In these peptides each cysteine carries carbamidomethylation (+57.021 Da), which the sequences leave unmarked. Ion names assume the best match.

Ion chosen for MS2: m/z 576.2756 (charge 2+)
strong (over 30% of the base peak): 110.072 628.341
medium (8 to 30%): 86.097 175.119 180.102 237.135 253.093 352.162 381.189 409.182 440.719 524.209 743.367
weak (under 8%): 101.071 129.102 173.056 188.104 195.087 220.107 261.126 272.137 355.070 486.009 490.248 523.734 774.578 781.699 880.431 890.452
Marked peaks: y1 +R at 175.119, y5 at 628.341, y6 +D at 743.367, y7 +H at 880.431, y7²⁺ at 440.719, y8²⁺ +V at 490.248, b2 +GD at 173.056, b4 +VH at 409.182, b5 +D at 524.209, y2-NH3 at 272.137, a4 at 381.189, int(VH) at 237.135, int(HD) at 253.093, int(DVH) at 352.162, Imm-L/I at 86.097, Imm-H at 110.072
Best candidate: GDVHDPELNR
Confidence: 99%
Not ruled out: none
Mods: none
Elemental formula: C47H74N16O18
Theoretical neutral mass: 1150.5367 Da
Error: -0.0 ppm
Intensity explained: 85%
Backbone bonds with an ion: 5 of 9
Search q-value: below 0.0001
Order taken from the database: G1-D2, P6-N9

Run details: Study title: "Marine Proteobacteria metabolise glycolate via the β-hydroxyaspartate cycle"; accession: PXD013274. Source species: Paracoccus denitrificans PD1222. Experimental condition: strain: PD1222; material: cells; time: mid-exponential phase; extract: SDS lysate, tryptic peptides (SP3). Digestion was done with trypsin. Measurements were performed with Q Exactive as the instrument.